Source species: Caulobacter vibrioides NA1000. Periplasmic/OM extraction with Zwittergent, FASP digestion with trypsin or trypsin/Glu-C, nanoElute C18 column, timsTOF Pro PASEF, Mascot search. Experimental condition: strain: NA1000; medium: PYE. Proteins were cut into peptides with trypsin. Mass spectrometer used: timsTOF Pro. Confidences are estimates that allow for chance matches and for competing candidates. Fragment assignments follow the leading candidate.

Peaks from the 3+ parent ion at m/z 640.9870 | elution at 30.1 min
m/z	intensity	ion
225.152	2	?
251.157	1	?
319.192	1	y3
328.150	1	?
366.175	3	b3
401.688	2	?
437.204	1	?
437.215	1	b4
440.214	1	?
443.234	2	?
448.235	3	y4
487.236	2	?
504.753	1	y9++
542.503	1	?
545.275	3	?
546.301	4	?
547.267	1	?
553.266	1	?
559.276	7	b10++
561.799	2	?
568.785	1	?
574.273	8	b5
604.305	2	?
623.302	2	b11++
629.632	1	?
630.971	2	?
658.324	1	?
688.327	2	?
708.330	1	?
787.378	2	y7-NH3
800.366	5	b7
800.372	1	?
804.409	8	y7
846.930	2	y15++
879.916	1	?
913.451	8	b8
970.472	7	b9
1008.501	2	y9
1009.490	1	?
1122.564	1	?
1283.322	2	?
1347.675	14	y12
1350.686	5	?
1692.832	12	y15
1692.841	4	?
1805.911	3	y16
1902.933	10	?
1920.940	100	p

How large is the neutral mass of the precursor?
Using (m/z − 1.00728) × 3, the mass is 1919.939 Da.

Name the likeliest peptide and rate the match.
DIHAHPELGFQEVETAK (99%)

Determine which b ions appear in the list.
b3, b4, b5, b7, b8, b9, b10 and b11.

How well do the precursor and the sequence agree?
Taking 640.9865 as the calculated m/z, the error equals +0.7 ppm.

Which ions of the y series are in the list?
y3, y4, y7, y9, y12, y15 and y16.

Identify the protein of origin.
N-acyl-L-amino acid amidohydrolase (CCNA_02900, A0A0H3CBR1), residues 49 to 65.